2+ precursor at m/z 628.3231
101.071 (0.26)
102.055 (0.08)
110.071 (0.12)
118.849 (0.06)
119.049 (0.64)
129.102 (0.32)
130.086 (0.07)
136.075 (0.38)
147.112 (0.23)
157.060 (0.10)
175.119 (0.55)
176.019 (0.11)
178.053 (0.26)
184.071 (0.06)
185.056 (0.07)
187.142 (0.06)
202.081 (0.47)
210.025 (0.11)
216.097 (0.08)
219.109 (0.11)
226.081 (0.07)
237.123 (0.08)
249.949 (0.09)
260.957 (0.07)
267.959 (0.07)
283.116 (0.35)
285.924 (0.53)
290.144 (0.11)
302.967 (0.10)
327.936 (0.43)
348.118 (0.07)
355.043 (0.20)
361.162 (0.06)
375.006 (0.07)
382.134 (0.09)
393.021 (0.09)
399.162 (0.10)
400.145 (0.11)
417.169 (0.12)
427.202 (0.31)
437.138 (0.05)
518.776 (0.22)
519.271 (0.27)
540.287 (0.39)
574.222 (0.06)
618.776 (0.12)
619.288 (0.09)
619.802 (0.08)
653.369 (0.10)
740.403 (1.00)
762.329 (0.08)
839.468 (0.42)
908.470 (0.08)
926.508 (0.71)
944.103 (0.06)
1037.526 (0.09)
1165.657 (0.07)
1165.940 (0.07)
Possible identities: {"SNQSVSLLHDR": 0.99}
Modified residues: none; Calculated mass: 1254.6317 Da; Precursor error: -0.0 ppm; Intensity explained: 50%; Bonds covered: 9 of 10; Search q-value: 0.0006; Protein: Uncharacterized protein (DDB_G0284579, Q54PG7); Protein positions: 184-194; Protein's organism: Dictyostelium discoideum; Measured neutral mass: 1254.632 Da; Stretches of unproven order: S1-N2
Peak annotations: 175.119: y1, 290.144: y2, 427.202: y3, 540.287: y4, 653.369: y5, 740.403: y6, 839.468: y7, 926.508: y8, 202.081: b2, 417.169: b4, 1037.526: y9-17, 518.776: y9-18^2+, 519.271: y9-17^2+, 184.071: b2-18, 185.056: b2-17, 399.162: b4-18, 400.145: b4-17, 619.802: prec-17^2+, 216.097: int QS, 101.071: Imm-Q, 110.071: Imm-H

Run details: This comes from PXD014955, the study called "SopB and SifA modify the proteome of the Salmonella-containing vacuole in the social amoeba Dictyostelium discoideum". Organisms in this study: Dictyostelium discoideum and Salmonella enterica subsp. enterica serovar Typhimurium str. 14028S. The sample: fraction: gel slice 1. Protein cleavage by trypsin. For these measurements the instrument was Q Exactive and fragmentation was done by HCD.